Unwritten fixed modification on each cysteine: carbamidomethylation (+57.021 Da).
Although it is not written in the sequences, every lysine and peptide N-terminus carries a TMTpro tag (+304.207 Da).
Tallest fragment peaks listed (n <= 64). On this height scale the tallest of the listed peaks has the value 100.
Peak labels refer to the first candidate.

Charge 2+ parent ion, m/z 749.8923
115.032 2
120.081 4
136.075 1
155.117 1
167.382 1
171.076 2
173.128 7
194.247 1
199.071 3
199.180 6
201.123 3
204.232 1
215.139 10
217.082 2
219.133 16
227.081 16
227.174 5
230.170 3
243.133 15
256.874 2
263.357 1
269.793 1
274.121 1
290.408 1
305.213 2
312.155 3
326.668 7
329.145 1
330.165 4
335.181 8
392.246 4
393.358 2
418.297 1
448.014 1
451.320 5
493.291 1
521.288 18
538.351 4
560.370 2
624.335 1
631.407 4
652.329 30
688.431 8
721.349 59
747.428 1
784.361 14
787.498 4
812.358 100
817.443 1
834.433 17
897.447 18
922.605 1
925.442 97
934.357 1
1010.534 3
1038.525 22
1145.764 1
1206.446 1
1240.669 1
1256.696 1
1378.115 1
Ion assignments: 219.133: y2 +SL; 392.246: b1 +S; 521.288: b2 +E; 652.329: b3 +M; 812.358: b4 +C; 925.442: b5 +L; 1038.525: b6 +I; 201.123: y2-H2O; 330.165: y3-H2O; 493.291: a2; 624.335: a3; 784.361: a4; 897.447: a5; 1010.534: a6; 199.071: int ES-H2O; 199.180: int LI-CO; 215.139: int LE-CO; 217.082: int ES; 227.174: int LI; 243.133: int LE; 274.121: int CL; 305.213: whole tag
Best match: SEMCLILESL (confidence 99%)
Calculated mass: 1497.7743 Da; Error: -2.9 ppm; Explained intensity: 67%; Backbone bonds with an ion: 7 of 9; Neutral mass: 1497.770 Da; Cleavage: one end was not made by the enzyme; Order not shown by the fragments: L7-E8, S9-L10

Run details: Enzyme used for proteolysis: trypsin. Acquisition was done on Orbitrap Exploris 480. The software merged each recognised isotope cluster into one peak at charge 1.